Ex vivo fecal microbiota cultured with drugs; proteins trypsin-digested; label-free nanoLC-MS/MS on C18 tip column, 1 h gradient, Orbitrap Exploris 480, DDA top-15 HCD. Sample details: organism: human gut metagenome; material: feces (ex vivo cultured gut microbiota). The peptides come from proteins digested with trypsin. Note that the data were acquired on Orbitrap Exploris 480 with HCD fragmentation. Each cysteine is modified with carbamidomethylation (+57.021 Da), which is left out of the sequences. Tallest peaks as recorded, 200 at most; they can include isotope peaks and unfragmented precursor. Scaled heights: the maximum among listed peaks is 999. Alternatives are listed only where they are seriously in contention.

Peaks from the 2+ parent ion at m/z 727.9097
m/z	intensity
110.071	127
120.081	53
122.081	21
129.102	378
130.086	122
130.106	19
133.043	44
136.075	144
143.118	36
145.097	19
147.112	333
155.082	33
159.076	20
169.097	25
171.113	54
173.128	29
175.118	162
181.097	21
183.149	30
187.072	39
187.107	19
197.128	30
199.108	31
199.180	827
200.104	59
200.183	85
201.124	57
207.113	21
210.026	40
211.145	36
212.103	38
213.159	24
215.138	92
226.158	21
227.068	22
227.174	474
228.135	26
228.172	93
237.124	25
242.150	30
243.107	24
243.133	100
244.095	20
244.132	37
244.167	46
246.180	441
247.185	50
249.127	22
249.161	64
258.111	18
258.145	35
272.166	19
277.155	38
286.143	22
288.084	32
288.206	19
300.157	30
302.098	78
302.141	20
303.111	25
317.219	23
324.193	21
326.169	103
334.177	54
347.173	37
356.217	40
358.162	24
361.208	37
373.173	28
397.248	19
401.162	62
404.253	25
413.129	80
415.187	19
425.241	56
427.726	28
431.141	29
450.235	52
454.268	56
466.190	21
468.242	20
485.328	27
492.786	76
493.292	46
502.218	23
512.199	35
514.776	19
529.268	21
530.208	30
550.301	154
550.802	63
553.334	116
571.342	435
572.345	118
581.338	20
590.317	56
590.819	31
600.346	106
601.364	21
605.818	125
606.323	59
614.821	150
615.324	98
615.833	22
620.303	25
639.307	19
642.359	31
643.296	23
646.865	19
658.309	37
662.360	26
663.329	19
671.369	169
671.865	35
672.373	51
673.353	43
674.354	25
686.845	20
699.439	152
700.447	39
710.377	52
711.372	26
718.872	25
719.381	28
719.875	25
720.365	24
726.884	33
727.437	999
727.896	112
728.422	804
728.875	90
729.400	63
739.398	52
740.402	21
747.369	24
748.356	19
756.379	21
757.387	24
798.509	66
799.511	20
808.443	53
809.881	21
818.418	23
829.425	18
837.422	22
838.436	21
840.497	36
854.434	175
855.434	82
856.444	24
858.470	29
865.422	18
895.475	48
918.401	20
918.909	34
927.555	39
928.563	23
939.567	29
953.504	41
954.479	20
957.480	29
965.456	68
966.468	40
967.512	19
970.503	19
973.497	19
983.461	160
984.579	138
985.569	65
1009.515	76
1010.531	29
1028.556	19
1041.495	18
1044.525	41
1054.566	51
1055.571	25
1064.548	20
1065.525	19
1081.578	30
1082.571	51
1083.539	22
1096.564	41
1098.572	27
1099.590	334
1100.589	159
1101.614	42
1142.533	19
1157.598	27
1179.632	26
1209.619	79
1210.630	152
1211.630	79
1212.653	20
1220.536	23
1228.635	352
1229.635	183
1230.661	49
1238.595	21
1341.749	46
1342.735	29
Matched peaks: 147.112 y1, 246.180 y2, 361.208 y3, 571.342 y5, 699.439 y6, 798.509 y7, 927.555 y8, 984.579 y9, 492.786 y9++, 1099.590 y10, 550.301 y10++, 1228.635 y11, 614.821 y11++, 671.369 y12++, 227.174 b2, 356.217 b3, 756.379 b7, 1209.619 b11, 129.102 y1-H2O, 130.086 y1-NH3, 553.334 y5-H2O, 1081.578 y10-H2O, 1082.571 y10-NH3, 1210.630 y11-H2O, 605.818 y11-H2O++, 662.360 y12-H2O++, 639.307 b6-H2O, 199.180 a2, 719.381 precursor-NH3++, 159.076 int(GE-CO), 183.149 int(PL-CO), 187.072 int(GE), 211.145 int(PL), 215.138 int(LE-CO), 243.133 int(LE), 302.098 int(EN[Deamidated]G), 326.169 int(PLD), 358.162 int(LEN[Deamidated]), 401.162 int(N[Deamidated]GEV), 425.241 int(PLDV), 431.141 int(EN[Deamidated]GE), 130.106 y1-H2O iso1, 200.183 a2 iso1, 247.185 y2 iso1, 493.292 y9++ iso1, 550.802 y10++ iso1, 572.345 y5 iso1, 606.323 y11-H2O++ iso1, 615.324 y11++ iso1, 671.865 y12++ iso1, 700.447 y6 iso1, 799.511 y7 iso1, 928.563 y8 iso1, 1100.589 y10 iso1, 1211.630 y11-H2O iso1, 1229.635 y11 iso1
Candidate sequences:
1) ILEN[Deamidated]GEVKPLDVK - near certain, 99%
Mods: deamidation on N4; Precursor mass error: +1.4 ppm; Cleavages seen: 11 of 12; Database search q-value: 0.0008; Precursor neutral mass: 1453.805 Da